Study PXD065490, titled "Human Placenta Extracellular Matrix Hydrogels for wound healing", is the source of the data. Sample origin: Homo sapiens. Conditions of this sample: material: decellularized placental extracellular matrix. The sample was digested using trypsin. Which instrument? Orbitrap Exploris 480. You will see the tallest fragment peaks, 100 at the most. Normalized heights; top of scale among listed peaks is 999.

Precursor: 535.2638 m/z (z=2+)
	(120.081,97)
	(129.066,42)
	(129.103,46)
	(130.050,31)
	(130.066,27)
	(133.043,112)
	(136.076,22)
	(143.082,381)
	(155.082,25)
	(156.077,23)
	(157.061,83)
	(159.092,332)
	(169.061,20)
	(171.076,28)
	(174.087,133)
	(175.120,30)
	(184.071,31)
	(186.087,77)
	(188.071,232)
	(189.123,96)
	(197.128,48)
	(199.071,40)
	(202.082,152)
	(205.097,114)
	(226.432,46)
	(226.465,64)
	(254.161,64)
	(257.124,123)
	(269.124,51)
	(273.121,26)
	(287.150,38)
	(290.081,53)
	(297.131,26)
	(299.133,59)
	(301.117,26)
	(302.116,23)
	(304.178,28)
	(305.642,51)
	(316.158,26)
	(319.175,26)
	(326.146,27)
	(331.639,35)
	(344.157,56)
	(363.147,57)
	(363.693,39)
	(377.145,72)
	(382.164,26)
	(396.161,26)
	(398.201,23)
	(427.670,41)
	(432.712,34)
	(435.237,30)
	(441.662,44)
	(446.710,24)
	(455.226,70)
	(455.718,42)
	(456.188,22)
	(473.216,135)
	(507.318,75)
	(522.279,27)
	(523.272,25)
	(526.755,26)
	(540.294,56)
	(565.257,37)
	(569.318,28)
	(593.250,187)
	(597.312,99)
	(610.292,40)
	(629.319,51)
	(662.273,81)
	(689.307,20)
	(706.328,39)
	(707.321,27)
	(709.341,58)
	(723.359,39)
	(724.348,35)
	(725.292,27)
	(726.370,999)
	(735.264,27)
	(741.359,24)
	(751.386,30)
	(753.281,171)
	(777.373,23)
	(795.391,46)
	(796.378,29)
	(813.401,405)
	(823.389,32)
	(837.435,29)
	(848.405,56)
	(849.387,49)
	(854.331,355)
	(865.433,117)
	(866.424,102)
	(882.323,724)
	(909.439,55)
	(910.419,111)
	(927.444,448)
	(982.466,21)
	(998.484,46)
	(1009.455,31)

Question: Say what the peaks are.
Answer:
  205.097 y1
  473.216 y4
  629.319 y5
  726.370 y6
  813.401 y7
  927.444 y8
  998.484 y9
  143.082 b2
  257.124 b3
  344.157 b4
  597.312 b6
  751.386 b8
  865.433 b9
  302.116 y2-17
  456.188 y4-17
  709.341 y6-17
  795.391 y7-18
  796.378 y7-17
  398.201 y7-18^2
  909.439 y8-18
  910.419 y8-17
  455.226 y8-18^2
  455.718 y8-17^2
  326.146 b4-18
  848.405 b9-17
  569.318 a6
  837.435 a9
  526.755 parent-17^2
  155.082 int. PG
  174.087 int. NS-28
  184.071 int. NS-18
  186.087 int. AN
  202.082 int. NS
  254.161 int. PR
  269.124 int. PGN
  273.121 int. ANS
  299.133 int. NSP
  522.279 int. PRPGN
  159.092 imm(W)

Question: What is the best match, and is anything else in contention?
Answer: {"AANSPRPGNW": "99%"}